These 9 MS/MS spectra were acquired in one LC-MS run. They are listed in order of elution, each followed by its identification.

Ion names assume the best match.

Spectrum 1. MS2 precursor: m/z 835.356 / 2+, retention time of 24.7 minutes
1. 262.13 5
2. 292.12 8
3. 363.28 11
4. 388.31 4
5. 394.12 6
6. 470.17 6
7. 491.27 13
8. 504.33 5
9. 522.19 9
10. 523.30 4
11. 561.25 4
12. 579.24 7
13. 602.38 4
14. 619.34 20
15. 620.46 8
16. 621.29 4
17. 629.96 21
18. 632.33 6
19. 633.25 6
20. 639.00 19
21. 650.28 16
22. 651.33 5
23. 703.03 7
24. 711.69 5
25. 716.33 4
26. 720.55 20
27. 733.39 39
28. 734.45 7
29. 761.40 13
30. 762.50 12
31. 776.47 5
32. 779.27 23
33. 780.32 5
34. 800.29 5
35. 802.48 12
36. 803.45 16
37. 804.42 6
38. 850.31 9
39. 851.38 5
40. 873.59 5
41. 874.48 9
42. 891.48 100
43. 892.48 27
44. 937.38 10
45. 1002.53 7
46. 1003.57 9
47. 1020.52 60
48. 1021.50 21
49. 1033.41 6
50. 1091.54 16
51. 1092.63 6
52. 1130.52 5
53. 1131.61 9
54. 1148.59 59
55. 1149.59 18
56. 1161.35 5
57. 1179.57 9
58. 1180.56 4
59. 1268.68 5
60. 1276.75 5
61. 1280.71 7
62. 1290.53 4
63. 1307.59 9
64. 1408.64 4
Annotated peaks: 262.13 is y2, 363.28 is y3, 491.27 is y4, 619.34 is y5, 733.39 is y6, 891.48 is y8, 1020.52 is y9, 1091.54 is y10, 1148.59 is y11, 1276.75 is y12, 639.00 is y12++, 720.55 is y13++, 394.12 is b3, 522.19 is b4, 579.24 is b5, 650.28 is b6, 779.27 is b7, 850.31 is b8, 937.38 is b9, 1179.57 is b11, 1307.59 is b12, 1408.64 is b13, 602.38 is y5-NH3, 716.33 is y6-NH3, 802.48 is y7-H2O, 803.45 is y7-NH3, 873.59 is y8-H2O, 874.48 is y8-NH3, 1002.53 is y9-H2O, 1003.57 is y9-NH3, 1130.52 is y11-H2O, 1131.61 is y11-NH3, 629.96 is y12-H2O++, 504.33 is b4-H2O, 561.25 is b5-H2O, 632.33 is b6-H2O, 633.25 is b6-NH3, 761.40 is b7-H2O, 1033.41 is b10-H2O, 1290.53 is b12-NH3, 523.30 is b4 iso1, 620.46 is y5 iso1, 651.33 is b6 iso1, 734.45 is y6 iso1, 780.32 is b7 iso1, 804.42 is y7-NH3 iso1, 851.38 is b8 iso1, 892.48 is y8 iso1, 1021.50 is y9 iso1, 1092.63 is y10 iso1, 1149.59 is y11 iso1, 1180.56 is b11 iso1
Sequence: DDYQGAEASNQQTSR [99%]
Explained intensity: 91%
Source protein: P146 adhesin like-protein, p97 paralog (p146, Q5ZZM3)
Protein positions: 1273-1287
Species: Mesomycoplasma hyopneumoniae

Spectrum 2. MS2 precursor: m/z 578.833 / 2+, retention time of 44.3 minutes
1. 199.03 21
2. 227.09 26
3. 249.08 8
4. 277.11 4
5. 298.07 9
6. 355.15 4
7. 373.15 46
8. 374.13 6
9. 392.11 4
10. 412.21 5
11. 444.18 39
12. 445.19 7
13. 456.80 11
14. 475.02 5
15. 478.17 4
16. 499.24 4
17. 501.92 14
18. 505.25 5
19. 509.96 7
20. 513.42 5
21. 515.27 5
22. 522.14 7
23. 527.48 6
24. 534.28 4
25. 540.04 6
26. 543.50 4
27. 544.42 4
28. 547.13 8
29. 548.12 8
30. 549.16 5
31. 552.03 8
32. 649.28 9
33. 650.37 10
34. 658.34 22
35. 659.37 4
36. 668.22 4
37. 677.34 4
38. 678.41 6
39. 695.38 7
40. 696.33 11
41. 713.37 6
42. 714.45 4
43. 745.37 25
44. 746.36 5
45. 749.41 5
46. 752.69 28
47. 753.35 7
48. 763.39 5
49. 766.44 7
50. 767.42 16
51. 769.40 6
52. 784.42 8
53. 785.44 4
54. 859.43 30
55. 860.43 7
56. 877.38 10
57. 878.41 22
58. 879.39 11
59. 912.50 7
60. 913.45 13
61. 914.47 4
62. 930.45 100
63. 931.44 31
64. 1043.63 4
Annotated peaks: 373.15 is y3, 444.18 is y4, 658.34 is y6, 745.37 is y7, 859.43 is y8, 930.45 is y9, 1043.63 is y10, 227.09 is b2, 298.07 is b3, 412.21 is b4, 499.24 is b5, 713.37 is b7, 784.42 is b8, 355.15 is y3-H2O, 912.50 is y9-H2O, 913.45 is y9-NH3, 456.80 is y9-H2O++, 695.38 is b7-H2O, 696.33 is b7-NH3, 766.44 is b8-H2O, 767.42 is b8-NH3, 199.03 is a2, 374.13 is y3 iso1, 445.19 is y4 iso1, 659.37 is y6 iso1, 746.36 is y7 iso1, 785.44 is b8 iso1, 860.43 is y8 iso1, 914.47 is y9-NH3 iso1, 931.44 is y9 iso1
Sequence: LLANSTIAPEK [99%]
Explained intensity: 66%
Source protein: Arginine--tRNA ligase (argS, Q602D8)
Protein positions: 434-444
Species: Mesomycoplasma hyopneumoniae

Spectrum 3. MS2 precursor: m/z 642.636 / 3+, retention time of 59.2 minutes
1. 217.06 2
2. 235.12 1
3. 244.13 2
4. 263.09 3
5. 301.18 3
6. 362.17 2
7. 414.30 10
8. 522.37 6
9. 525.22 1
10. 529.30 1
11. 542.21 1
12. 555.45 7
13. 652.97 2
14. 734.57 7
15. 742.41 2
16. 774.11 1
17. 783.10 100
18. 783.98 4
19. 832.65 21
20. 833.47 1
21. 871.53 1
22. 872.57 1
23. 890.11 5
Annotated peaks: 734.57 is y12++, 783.10 is y13++, 832.65 is y14++, 555.45 is y14+++, 890.11 is y15++, 263.09 is b2
Sequence: FDVPYYEENPNKPGEK [90%]
Explained intensity: 77%
Source protein: Transcription termination/antitermination protein NusG (nusG, Q5ZZQ0)
Protein positions: 42-57
Species: Mesomycoplasma hyopneumoniae

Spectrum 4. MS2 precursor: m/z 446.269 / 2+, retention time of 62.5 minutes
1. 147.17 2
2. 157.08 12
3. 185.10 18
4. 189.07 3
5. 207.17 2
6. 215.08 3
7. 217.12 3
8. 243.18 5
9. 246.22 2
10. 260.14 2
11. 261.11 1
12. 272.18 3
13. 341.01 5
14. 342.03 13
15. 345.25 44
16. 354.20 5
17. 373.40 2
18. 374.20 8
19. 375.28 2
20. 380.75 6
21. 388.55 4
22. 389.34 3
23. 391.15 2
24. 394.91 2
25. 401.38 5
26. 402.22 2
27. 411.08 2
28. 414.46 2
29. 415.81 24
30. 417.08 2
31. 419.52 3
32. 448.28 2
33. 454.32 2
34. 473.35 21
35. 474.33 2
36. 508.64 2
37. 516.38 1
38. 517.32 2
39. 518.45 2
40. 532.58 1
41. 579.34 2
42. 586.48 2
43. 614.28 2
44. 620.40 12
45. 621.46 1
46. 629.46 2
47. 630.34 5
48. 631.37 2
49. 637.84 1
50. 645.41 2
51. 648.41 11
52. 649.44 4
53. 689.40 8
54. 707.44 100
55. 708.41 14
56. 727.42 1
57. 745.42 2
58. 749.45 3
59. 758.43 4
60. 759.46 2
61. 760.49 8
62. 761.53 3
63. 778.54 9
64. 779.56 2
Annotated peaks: 147.17 is y1, 260.14 is y2, 374.20 is y3, 473.35 is y4, 620.40 is y5, 707.44 is y6, 354.20 is y6++, 778.54 is y7, 185.10 is b2, 272.18 is b3, 243.18 is y2-NH3, 689.40 is y6-H2O, 345.25 is y6-H2O++, 760.49 is y7-H2O, 157.08 is a2, 375.28 is y3 iso1, 474.33 is y4 iso1, 621.46 is y5 iso1, 708.41 is y6 iso1, 779.56 is y7 iso1
Sequence: LASFVNIK [99%]
Explained intensity: 65%
Source protein: Single-stranded DNA-binding protein (mhp522, Q600D3)
Protein positions: 15-22
Species: Mesomycoplasma hyopneumoniae

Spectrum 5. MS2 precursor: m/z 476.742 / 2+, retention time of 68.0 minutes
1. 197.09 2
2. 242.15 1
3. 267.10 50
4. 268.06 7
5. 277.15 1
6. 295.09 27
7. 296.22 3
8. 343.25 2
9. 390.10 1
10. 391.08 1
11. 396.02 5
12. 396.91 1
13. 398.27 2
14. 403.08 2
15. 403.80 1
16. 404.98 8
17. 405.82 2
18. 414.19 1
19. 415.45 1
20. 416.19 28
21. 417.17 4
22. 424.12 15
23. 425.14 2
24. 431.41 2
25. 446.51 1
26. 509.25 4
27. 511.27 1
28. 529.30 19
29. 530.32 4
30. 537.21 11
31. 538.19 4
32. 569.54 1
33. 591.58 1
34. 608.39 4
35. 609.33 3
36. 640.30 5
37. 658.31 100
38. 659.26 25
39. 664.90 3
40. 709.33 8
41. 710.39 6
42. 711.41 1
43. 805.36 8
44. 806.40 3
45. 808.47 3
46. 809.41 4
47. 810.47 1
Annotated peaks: 416.19 is y4, 529.30 is y5, 658.31 is y6, 805.36 is y7, 295.09 is b2, 424.12 is b3, 537.21 is b4, 640.30 is y6-H2O, 267.10 is a2, 396.02 is a3, 509.25 is a4, 417.17 is y4 iso1, 425.14 is b3 iso1, 530.32 is y5 iso1, 538.19 is b4 iso1, 659.26 is y6 iso1
Sequence: FFEIPGDK [99%]
Explained intensity: 80%
Source protein: DNA 3'-5' helicase (pcrA, Q600N7)
Protein positions: 746-753
Species: Mesomycoplasma hyopneumoniae

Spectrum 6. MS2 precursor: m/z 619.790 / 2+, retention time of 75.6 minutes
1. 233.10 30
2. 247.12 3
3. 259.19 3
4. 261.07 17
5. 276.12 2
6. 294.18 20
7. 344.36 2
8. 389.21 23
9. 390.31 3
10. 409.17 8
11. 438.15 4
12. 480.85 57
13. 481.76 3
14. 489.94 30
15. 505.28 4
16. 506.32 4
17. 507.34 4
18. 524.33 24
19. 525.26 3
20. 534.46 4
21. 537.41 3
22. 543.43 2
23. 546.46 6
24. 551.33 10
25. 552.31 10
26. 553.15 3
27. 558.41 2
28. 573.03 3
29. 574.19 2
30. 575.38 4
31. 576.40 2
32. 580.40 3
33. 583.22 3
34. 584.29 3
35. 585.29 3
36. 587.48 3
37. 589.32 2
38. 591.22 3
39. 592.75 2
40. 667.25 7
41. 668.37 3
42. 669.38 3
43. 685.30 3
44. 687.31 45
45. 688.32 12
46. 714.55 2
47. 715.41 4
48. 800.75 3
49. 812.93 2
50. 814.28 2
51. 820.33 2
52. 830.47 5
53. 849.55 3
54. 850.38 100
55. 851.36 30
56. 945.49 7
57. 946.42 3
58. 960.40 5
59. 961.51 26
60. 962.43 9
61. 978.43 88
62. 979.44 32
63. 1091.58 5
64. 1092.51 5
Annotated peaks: 294.18 is y2, 409.17 is y3, 524.33 is y4, 687.31 is y5, 850.38 is y6, 978.43 is y7, 489.94 is y7++, 1091.58 is y8, 261.07 is b2, 389.21 is b3, 552.31 is b4, 715.41 is b5, 830.47 is b6, 945.49 is b7, 1092.51 is b8, 276.12 is y2-H2O, 506.32 is y4-H2O, 960.40 is y7-H2O, 961.51 is y7-NH3, 480.85 is y7-H2O++, 233.10 is a2, 390.31 is b3 iso1, 525.26 is y4 iso1, 553.15 is b4 iso1, 688.32 is y5 iso1, 851.36 is y6 iso1, 946.42 is b7 iso1, 962.43 is y7-NH3 iso1, 979.44 is y7 iso1
Sequence: FLQYYDDFK [99%]
Explained intensity: 85%
Source protein: Uncharacterized protein (mhp366, Q600T8)
Protein positions: 298-306
Species: Mesomycoplasma hyopneumoniae

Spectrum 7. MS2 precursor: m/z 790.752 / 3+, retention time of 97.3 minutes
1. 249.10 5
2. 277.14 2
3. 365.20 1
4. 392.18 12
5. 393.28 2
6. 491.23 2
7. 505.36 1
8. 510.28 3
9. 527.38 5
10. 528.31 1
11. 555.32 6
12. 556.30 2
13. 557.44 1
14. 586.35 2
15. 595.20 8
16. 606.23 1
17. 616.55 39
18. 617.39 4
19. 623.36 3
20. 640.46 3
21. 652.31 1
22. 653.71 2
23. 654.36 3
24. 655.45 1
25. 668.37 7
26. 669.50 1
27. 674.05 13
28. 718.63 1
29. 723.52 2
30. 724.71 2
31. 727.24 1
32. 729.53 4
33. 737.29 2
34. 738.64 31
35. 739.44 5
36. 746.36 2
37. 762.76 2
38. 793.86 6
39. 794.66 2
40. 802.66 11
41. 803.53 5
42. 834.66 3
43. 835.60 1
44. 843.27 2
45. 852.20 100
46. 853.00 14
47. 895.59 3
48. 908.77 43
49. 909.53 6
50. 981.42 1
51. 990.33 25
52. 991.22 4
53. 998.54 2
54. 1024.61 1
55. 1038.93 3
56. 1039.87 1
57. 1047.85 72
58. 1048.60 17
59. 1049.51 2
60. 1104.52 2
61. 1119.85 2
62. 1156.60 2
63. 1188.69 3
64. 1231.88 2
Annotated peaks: 595.20 is y4, 616.55 is y10++, 674.05 is y11++, 738.64 is y12++, 802.66 is y13++, 852.20 is y14++, 908.77 is y15++, 990.33 is y16++, 1047.85 is y17++, 277.14 is b2, 392.18 is b3, 555.32 is b4, 895.59 is b7, 729.53 is y12-H2O++, 249.10 is a2, 393.28 is b3 iso1, 556.30 is b4 iso1
Sequence: YIDYLVQEDPVLLVDYTRR [99%]
Explained intensity: 73%
Source protein: PB1 domain-containing protein (mhp683, Q5ZZM4)
Protein positions: 854-872
Species: Mesomycoplasma hyopneumoniae

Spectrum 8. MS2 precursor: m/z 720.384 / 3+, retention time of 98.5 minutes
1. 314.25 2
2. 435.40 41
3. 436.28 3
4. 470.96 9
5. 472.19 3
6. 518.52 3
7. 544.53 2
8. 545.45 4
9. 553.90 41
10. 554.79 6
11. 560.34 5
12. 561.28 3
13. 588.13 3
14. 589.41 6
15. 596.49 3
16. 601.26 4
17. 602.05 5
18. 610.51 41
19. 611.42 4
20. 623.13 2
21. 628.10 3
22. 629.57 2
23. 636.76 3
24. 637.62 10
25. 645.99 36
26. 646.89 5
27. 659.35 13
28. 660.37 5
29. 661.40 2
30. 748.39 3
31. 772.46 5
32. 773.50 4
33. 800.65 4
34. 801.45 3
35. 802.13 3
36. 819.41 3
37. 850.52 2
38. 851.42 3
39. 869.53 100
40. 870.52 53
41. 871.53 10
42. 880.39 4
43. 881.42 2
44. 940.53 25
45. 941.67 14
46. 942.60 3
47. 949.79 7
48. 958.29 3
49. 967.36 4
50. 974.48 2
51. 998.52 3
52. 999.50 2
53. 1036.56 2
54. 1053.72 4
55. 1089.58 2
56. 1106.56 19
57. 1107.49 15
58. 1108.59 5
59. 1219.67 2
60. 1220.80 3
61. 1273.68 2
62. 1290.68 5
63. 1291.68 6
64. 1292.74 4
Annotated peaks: 560.34 is y5, 659.35 is y6, 772.46 is y7, 869.53 is y8, 435.40 is y8++, 940.53 is y9, 470.96 is y9++, 1053.72 is y10, 314.25 is b3, 1106.56 is b11, 553.90 is b11++, 1219.67 is b12, 610.51 is b12++, 1290.68 is b13, 645.99 is b13++, 660.37 is y6 iso1, 870.52 is y8 iso1, 941.67 is y9 iso1, 1107.49 is b11 iso1
Sequence: ILSSASC(cam)TTNALAPLVNALDK [99%]
Explained intensity: 72%
Source protein: Glyceraldehyde-3-phosphate dehydrogenase (gap, Q602B4)
Protein positions: 150-170
Species: Mesomycoplasma hyopneumoniae

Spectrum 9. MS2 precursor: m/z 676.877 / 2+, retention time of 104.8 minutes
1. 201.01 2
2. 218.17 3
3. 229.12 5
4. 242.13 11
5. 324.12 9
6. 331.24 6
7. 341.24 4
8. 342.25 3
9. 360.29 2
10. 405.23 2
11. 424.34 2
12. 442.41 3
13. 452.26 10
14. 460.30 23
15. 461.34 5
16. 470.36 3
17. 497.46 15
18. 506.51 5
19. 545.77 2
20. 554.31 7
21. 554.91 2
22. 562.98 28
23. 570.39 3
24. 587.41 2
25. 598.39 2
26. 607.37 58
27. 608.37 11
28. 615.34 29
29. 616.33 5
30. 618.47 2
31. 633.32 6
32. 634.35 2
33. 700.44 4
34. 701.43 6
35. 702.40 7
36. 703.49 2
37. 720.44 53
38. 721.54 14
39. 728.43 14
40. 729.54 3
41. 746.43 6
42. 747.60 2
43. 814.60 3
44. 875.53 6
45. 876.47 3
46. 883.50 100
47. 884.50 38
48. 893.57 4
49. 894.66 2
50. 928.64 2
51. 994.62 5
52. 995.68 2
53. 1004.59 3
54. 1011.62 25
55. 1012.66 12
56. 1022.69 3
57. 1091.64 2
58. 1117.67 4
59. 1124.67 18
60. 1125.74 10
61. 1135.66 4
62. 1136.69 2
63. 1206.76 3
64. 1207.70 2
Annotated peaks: 218.17 is y2, 331.24 is y3, 460.30 is y4, 607.37 is y5, 720.44 is y6, 883.50 is y7, 1011.62 is y8, 1124.67 is y9, 562.98 is y9++, 229.12 is b2, 342.25 is b3, 470.36 is b4, 633.32 is b5, 746.43 is b6, 893.57 is b7, 1135.66 is b9, 702.40 is y6-H2O, 497.46 is y8-H2O++, 324.12 is b3-H2O, 452.26 is b4-H2O, 615.34 is b5-H2O, 728.43 is b6-H2O, 875.53 is b7-H2O, 1004.59 is b8-H2O, 1117.67 is b9-H2O, 461.34 is y4 iso1, 608.37 is y5 iso1, 634.35 is b5 iso1, 721.54 is y6 iso1, 747.60 is b6 iso1, 884.50 is y7 iso1, 894.66 is b7 iso1, 1012.66 is y8 iso1, 1125.74 is y9 iso1, 1136.69 is b9 iso1
Sequence: EVLQYLFEIAK [99%]
Explained intensity: 85%
Source protein: P146 adhesin like-protein, p97 paralog (p146, Q5ZZM3)
Protein positions: 819-829
Species: Mesomycoplasma hyopneumoniae

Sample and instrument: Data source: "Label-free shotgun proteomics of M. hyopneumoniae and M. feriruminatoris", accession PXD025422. The study covers Mesomycoplasma hyopneumoniae 232 and Mycoplasma feriruminatoris. The sample: strain: 232; material: cells; medium: Hayflick medium without glucose with 0.5% sodium pyruvate; time: 48 h growth. The digest was prepared with trypsin. The peptide ions were fragmented by CID; the mass spectrometer was LTQ Orbitrap Velos. Fragment tolerance: 0.5 m/z.